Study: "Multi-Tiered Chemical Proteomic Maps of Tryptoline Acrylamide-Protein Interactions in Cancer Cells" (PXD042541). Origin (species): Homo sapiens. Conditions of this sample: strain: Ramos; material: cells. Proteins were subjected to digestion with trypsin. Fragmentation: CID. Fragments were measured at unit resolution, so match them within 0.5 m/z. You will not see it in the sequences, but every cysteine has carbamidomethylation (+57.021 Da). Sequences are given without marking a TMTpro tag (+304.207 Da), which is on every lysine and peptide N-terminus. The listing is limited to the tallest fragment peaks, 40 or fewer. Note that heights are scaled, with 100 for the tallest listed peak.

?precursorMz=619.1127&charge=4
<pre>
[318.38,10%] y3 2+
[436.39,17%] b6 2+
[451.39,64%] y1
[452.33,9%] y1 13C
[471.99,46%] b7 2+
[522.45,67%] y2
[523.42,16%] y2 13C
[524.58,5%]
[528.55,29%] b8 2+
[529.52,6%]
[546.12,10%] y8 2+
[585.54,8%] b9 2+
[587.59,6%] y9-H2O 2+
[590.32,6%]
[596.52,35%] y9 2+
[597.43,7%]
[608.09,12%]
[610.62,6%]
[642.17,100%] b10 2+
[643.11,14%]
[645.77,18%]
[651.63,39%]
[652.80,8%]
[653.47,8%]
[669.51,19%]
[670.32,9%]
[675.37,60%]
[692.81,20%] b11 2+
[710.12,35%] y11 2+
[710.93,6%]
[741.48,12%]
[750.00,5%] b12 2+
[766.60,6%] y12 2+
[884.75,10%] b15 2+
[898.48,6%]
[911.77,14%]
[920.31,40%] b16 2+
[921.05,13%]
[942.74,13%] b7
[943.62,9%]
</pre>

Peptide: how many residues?
Residues: 19.

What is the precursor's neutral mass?
It comes to 2472.422 Da, via (m/z − 1.00728) × 4.

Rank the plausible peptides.
LLGPDAAINLTDPDGALAK
Posterior probability: 99%

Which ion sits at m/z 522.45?
m/z 522.45 is labelled y2, which refers to the last 2 residues (AK), charge 1+.